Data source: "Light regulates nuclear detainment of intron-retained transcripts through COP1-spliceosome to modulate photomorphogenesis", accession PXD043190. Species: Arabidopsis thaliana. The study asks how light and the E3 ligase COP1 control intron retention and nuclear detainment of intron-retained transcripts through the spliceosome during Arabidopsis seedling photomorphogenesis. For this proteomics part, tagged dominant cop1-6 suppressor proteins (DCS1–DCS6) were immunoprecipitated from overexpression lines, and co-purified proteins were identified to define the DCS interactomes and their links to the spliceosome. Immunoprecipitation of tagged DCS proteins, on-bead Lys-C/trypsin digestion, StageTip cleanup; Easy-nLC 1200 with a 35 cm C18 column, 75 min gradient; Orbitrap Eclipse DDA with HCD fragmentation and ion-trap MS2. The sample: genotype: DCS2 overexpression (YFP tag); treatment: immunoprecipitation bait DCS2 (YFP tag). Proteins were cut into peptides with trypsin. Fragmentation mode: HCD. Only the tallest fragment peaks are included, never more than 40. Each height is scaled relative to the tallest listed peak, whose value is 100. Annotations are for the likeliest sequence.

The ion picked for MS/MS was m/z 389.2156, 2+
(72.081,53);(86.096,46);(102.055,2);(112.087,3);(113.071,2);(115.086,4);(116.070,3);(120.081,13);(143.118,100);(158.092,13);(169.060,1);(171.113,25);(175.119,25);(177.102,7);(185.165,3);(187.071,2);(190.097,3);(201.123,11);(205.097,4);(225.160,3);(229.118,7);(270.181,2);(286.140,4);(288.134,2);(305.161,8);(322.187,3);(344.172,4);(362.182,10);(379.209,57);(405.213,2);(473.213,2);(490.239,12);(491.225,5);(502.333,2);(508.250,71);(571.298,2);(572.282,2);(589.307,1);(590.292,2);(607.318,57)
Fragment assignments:
m/z 175.119: y1+ +R
m/z 322.187: y2+ +F
m/z 379.209: y3+ +G
m/z 508.250: y4+ +E
m/z 607.318: y5+ +V
m/z 171.113: b2+ +LG
m/z 270.181: b3+ +V
m/z 158.092: y1-NH3+
m/z 305.161: y2-NH3+
m/z 362.182: y3-NH3+
m/z 490.239: y4-H2O+
m/z 491.225: y4-NH3+
m/z 589.307: y5-H2O+
m/z 590.292: y5-NH3+
m/z 143.118: a2+
m/z 169.060: int(EG-H2O)
m/z 177.102: int(GF-CO)
m/z 187.071: int(EG)
m/z 201.123: int(VE-CO)
m/z 205.097: int(GF)
m/z 229.118: int(VE)
m/z 286.140: int(GVE)
m/z 72.081: imm. V
m/z 86.096: imm. L/I
m/z 102.055: imm. E
m/z 112.087: imm. R-NH3
m/z 120.081: imm. F
Assignment: LGVEGFR (firm)
Modified residues: none
Monoisotopic mass: 776.4181 Da
Precursor error: -1.9 ppm
Cleavages seen: 5 of 6
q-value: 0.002
Peptide ends: one end was not made by the enzyme